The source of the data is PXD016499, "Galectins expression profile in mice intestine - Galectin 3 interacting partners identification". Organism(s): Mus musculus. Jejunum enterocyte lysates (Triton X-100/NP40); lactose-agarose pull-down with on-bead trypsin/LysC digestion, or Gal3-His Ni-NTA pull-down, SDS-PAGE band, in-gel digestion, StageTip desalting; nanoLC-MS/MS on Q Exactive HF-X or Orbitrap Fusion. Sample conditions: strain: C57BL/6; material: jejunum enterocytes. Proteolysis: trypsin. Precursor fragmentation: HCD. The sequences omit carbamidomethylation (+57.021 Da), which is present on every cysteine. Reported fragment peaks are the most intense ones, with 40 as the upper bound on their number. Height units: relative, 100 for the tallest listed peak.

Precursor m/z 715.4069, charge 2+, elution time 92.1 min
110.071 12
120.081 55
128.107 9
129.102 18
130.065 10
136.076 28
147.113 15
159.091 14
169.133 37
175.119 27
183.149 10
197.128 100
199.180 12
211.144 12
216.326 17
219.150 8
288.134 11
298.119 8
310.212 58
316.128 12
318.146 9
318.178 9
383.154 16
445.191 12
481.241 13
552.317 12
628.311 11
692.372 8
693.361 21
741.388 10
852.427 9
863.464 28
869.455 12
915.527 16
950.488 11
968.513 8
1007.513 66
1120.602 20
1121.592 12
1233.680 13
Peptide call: [+26.0157]-VALIGSPVDLTYR (confidence 85%)
Calculated monoisotopic mass: 1428.7977 Da
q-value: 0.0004
Protein match: NADH-ubiquinone oxidoreductase 75 kDa subunit, mitochondrial (Ndufs1, Q91VD9)
Protein positions: 429-441
Organism: Mus musculus
Measured neutral mass: 1428.799 Da
Ions assigned:
immonium Y 136.08
a2 169.13
y1 175.12
b2 197.13
b3 310.21
y4 552.32
y7 863.46
y8 950.49
y9 1007.51
y10 1120.60
y11 1233.68